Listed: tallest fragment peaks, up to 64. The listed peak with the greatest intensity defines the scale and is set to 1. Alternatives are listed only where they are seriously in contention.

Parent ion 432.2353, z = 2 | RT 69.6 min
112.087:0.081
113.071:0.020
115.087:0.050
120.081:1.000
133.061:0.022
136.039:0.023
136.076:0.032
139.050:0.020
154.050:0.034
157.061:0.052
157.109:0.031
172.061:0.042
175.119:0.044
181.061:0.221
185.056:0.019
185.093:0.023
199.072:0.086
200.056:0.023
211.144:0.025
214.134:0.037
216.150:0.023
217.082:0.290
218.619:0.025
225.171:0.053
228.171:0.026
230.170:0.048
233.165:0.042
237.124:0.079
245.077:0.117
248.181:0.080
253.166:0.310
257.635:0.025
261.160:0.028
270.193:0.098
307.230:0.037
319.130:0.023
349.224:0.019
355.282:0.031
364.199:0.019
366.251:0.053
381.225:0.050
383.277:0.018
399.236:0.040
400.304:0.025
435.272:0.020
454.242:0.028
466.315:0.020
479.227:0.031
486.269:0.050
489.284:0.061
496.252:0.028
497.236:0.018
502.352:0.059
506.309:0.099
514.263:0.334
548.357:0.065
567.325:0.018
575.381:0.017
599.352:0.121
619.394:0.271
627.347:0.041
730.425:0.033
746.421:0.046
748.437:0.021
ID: DELRLFA (almost certain)
Modifications: none
Calculated monoisotopic mass: 862.4549 Da
Precursor error: +1.4 ppm
Cleavages seen: 5 of 6
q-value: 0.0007
Peaks accounted for: 112.09 imm. R-NH3; 120.08 imm. F; 217.08 a2; 233.17 internal LF-CO; 237.12 y2; 245.08 b2; 257.64 b4^2+; 261.16 internal LF; 270.19 internal LR; 381.23 internal ELR-H2O; 383.28 internal LRL; 399.24 internal ELR; 486.27 a4; 489.28 y4-NH3; 496.25 b4-H2O; 497.24 b4-NH3; 506.31 y4; 514.26 b4; 599.35 a5; 619.39 y5; 627.35 b5; 730.43 y6-H2O; 748.44 y6

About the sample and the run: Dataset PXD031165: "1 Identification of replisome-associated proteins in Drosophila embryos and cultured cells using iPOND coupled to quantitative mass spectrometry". Taxonomy: Drosophila melanogaster. EdU pulse (about 10 min) or thymidine chase (30 min), formaldehyde fixation, click biotinylation, streptavidin capture; trypsin digestion, TMT10plex labelling, MudPIT LC-MS/MS on Exploris 480 (embryos) or Q Exactive HF (S2 cells), Proteome Discoverer search results. Sample conditions: extract: iPOND streptavidin pull-down of EdU-labelled nascent chromatin; multiplexed conditions: EdU pulse and thymidine chase replicates. Peptides were produced with trypsin as the protease. Peptides were fragmented with HCD.